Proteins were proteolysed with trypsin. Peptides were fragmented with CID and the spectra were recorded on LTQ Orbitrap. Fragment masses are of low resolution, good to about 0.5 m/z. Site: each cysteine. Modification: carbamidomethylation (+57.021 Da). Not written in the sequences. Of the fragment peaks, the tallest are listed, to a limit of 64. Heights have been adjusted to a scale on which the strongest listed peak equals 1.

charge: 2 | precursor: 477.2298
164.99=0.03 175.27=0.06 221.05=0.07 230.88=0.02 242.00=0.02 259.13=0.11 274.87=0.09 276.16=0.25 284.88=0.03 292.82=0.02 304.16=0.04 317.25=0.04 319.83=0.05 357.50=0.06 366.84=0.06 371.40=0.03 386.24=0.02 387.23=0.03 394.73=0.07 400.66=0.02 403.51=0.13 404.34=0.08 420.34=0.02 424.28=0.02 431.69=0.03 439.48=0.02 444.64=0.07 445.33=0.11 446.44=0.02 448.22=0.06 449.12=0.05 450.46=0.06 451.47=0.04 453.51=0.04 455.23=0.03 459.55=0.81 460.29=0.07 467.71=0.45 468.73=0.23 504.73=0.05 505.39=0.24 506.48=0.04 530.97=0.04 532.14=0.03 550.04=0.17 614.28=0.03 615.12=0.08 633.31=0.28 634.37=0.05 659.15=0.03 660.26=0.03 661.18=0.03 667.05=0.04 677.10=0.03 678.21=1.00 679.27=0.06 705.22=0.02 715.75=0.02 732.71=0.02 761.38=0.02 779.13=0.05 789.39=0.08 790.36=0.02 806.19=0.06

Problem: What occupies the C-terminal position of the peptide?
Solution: R, that is, arginine.

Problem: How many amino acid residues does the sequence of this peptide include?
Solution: Its length is 7 residues.

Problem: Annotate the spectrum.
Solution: 678.21 -> y5; 633.31 -> b5-NH3; 276.16 -> b2; 550.04 -> y4; 403.51 -> y3 or y6^2; 259.13 -> b2-NH3; 789.39 -> y6-NH3; 175.27 -> y1; 679.27 -> y5 M+1; 634.37 -> b5-NH3 M+1; 304.16 -> y2; 387.23 -> b3-NH3; 761.38 -> b6-H2O; 790.36 -> y6-NH3 M+1

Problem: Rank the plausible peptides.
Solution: FQQM[Oxidation]VER
Assignment confidence: almost certain

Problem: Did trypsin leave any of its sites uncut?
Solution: Zero missed sites.